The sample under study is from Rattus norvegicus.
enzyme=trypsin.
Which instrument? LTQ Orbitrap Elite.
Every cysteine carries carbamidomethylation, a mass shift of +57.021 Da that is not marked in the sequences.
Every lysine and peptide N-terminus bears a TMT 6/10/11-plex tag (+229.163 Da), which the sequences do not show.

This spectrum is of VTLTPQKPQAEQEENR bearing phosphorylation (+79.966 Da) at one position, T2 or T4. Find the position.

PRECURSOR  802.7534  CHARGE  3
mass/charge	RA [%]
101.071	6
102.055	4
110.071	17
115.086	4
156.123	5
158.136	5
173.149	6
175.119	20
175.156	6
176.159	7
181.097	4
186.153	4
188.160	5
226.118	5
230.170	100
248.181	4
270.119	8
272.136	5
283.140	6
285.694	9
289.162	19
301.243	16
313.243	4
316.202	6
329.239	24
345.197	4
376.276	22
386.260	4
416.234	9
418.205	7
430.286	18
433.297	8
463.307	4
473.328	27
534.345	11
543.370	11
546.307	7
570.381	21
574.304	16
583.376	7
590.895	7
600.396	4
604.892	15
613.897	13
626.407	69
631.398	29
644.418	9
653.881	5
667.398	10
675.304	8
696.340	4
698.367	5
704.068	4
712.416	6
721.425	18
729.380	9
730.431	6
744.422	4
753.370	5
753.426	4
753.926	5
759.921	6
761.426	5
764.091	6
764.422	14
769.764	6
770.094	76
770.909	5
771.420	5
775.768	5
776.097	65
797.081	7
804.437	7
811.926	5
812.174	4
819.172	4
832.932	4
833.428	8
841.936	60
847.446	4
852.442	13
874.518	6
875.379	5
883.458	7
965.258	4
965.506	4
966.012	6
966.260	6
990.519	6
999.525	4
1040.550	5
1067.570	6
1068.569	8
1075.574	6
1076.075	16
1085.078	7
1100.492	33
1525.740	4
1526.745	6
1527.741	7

Take b2+ at 430.286 and b3+ at 543.370: this evidence fits T4 and not T2. site: T4 | peptide: VTLT[+79.9663]PQKPQAEQEENR.

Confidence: confident
Annotation: immonium Q = 101.071, immonium E = 102.055, y1+ = 175.119, whole tag = 230.170, y2-NH3+ = 272.136, y2+ = 289.162, a1+ = 301.243, b1+ = 329.239, y3+ = 418.205, b2+ = 430.286, b3+ = 543.370, PQK internal = 583.376, b7-H3PO4++ = 604.892, b4-H3PO4+ = 626.407, b7++ = 653.881, y5+ = 675.304, y10++ = 729.380, prec-H3PO4+++ = 770.094, prec-NH3+++ = 797.081, y12-H2O++ = 832.932, y12-NH3++ = 833.428, y12++ = 841.936, y7+ = 875.379, y13-H3PO4++ = 883.458, y15-H3PO4++ = 990.519, y9+ = 1100.492